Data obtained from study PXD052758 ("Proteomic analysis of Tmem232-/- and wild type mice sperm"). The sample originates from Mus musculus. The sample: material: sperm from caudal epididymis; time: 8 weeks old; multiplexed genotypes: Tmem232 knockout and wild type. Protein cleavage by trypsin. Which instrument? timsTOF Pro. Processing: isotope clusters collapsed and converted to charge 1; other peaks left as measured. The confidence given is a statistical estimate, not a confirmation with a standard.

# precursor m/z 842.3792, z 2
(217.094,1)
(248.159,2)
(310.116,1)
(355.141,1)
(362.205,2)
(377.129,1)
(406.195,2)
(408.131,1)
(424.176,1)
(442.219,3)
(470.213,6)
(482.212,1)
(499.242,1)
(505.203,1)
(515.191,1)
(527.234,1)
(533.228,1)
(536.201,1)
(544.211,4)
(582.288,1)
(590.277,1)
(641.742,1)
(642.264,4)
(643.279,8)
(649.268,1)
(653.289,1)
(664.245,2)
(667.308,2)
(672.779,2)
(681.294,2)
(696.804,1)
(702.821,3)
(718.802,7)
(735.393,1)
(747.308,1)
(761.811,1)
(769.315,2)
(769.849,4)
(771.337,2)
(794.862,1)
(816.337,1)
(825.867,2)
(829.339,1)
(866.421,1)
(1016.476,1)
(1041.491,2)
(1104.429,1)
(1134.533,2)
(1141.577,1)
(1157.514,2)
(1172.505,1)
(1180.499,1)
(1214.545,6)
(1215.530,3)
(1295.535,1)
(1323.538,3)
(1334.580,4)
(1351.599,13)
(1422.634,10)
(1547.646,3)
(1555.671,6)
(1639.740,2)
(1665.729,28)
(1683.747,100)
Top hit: none found